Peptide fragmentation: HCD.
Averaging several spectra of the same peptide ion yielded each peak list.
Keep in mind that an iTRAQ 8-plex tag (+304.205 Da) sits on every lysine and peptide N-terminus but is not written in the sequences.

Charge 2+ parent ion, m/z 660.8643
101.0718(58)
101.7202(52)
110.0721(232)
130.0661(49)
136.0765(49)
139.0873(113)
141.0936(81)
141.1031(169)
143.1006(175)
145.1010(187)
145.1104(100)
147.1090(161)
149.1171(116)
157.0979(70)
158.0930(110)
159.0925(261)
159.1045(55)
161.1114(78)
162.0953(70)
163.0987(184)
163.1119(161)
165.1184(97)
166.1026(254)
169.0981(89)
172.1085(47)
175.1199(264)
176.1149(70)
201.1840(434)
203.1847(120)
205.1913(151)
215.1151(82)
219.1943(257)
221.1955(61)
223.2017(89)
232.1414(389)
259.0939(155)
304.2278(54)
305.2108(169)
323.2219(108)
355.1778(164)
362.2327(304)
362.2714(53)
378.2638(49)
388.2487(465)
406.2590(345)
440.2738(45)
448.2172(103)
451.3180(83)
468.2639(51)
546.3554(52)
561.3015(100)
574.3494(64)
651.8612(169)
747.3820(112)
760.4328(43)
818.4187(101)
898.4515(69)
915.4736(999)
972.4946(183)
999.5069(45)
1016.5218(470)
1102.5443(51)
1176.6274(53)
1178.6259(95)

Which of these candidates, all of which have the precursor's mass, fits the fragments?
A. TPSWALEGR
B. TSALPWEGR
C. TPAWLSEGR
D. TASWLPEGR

C = TPAWLSEGR. Matched ions (b and y): 5 for A, 4 for B, 10 for C and 4 for D.

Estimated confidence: firm
Interpreted peaks: 158.0930 y1-17; 159.0925 W immonium; 175.1199 y1; 215.1151 y2-17; 232.1414 y2; 305.2108 whole tag; 355.1778 PAW internal; 378.2638 a1; 406.2590 b1; 448.2172 y4; 468.2639 PAWL internal; 546.3554 a3; 561.3015 y5; 574.3494 b3; 651.8612 prec-18(2+); 747.3820 y6; 760.4328 b4; 818.4187 y7; 898.4515 y8-17; 915.4736 y8